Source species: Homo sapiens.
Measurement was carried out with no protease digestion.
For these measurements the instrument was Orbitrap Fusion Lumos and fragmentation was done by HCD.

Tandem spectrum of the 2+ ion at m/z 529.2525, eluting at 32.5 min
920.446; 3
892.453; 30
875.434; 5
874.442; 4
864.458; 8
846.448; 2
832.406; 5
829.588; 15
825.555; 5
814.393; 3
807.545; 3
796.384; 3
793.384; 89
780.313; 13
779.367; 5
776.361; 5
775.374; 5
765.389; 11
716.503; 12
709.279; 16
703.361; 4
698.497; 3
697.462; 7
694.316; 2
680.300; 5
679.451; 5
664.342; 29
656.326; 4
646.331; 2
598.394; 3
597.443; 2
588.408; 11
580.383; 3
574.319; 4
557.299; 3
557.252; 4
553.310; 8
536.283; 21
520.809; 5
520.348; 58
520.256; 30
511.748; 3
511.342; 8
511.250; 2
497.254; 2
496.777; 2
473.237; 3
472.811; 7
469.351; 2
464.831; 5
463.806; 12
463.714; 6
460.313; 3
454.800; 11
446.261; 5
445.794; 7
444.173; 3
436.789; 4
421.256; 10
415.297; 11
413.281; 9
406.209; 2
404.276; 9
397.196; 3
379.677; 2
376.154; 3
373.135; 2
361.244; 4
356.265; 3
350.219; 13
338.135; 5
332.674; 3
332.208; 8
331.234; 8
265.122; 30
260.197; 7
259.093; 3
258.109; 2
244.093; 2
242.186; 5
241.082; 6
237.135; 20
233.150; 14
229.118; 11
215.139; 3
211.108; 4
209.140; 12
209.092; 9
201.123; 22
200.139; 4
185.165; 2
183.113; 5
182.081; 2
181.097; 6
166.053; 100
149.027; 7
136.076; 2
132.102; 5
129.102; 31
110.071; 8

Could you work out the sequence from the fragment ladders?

Charge 2+ and m/z 529.2525 put the neutral mass of the precursor at 1056.490 Da.

y series, C-terminal end first, starting from the mass of water plus a proton (19.018):
y1 166.053: +147.035 = M(+15.99)
y2 265.122: +99.069 = V
y(n) 920.446: +655.324 = unidentified residues
Subtract the last y ion from the whole peptide (MH+): 137.05 = H

Series: b; read from: N-terminus; start: a proton (1.007):
b2 237.135: +236.128 = a gap that fits H + V (order open)
b3 350.219: +113.084 = L/I
b4 421.256: +71.037 = A
b5 536.283: +115.027 = D
b6 664.342: +128.059 = Q
b7 793.384: +129.042 = E
b8 892.453: +99.069 = V
The gap from the last b ion to the whole peptide (MH+, less water) is 147.03, which corresponds to M(+15.99)

The complement of y 920.446 lies 99.08 from b 237.135: V

The spectrum matches HVIADQEVM[+15.9949], whose calculated mass is 1056.491 Da. The ladders do not distinguish L from I.

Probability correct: 99%
Annotation: 110.071 imm. H, 166.053 y1, 201.123 y2-CH4SO, 209.140 a2, 237.135 b2, 244.093 int DQ, 258.109 int QE, 265.122 y2, 332.208 b3-H2O, 332.674 b6^2+, 350.219 b3, 373.135 int DQE, 376.154 y3-H2O, 397.196 b7^2+, 421.256 b4, 444.173 int ADQE, 497.254 precursor-CH4SO^2+, 536.283 b5, 646.331 b6-H2O, 664.342 b6, 765.389 a7, 775.374 b7-H2O, 776.361 b7-NH3, 793.384 b7, 864.458 a8, 874.442 b8-H2O, 875.434 b8-NH3, 892.453 b8, 920.446 y8
Probable second peptide in the scan: EVLKKVKTL (2+), giving 132.102 y1, 229.118 b2, 233.150 y2, 361.244 y3, 460.313 y4, 588.408 y5, 598.394 b5, 697.462 b6, 716.503 y6, 825.555 b7, 829.588 y7